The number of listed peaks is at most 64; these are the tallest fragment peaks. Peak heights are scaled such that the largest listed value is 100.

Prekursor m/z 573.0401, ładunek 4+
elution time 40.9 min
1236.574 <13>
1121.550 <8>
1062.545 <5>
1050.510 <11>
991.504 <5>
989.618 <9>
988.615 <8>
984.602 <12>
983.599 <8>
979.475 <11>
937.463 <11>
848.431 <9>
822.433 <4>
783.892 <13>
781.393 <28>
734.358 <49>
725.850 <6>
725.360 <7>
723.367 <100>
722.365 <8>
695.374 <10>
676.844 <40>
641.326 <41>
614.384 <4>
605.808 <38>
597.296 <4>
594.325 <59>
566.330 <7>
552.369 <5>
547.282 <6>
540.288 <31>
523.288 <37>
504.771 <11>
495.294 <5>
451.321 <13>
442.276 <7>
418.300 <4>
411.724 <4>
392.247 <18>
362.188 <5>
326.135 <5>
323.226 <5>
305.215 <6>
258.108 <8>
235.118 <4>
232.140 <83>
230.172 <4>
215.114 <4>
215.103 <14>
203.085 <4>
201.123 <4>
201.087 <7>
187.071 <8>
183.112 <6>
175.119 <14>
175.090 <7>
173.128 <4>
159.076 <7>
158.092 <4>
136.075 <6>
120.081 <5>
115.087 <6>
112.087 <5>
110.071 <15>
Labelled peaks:
110.071 H immonium
112.087 R-NH3 immonium
158.092 y1-NH3
159.076 internal DA-CO
173.128 internal SI-CO
175.090 internal MA-CO
175.119 y1
183.112 internal SI-H2O
187.071 internal DA
201.087 internal AE
201.123 internal SI
203.085 internal MA
215.103 internal VD
215.114 y2-NH3
232.140 y2
235.118 internal PH
258.108 internal DAA
305.215 intact tag
392.247 b1
495.294 a2
504.771 y9++
523.288 b2
540.288 y10++
547.282 y5
566.330 a3
594.325 b3
597.296 y11-NH3++
605.808 y11++
641.326 y12++
676.844 y13++
695.374 a4
723.367 b4
725.360 y14-H2O++
725.850 y14-NH3++
734.358 y14++
781.393 y7
783.892 y15++
822.433 b5
937.463 b6
991.504 y9-NH3
1062.545 y10-NH3
ID: [+304.2071]-SMAEVDAAMAARPHSIDGR
Confidence: almost certain
Not ruled out: n/a
Mods: a TMTpro tag on the N-terminus; Molecular formula: C88[13C]7H158N28[15N]2O31S2; Matched intensity: 81%; Backbone bonds with an ion: 14 of 18; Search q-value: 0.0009; From protein: Heterogeneous nuclear ribonucleoproteins A2/B1 (HNRNPA2B1, P22626); Observed mass: 2288.131 Da; Order not shown by the fragments: A11-R12, P13-H14, S15-D17

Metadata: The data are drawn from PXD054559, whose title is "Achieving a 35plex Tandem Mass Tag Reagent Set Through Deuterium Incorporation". Origin (species): Homo sapiens. The sample: material: cells. Cleaved with trypsin. Which fragmentation method? HCD.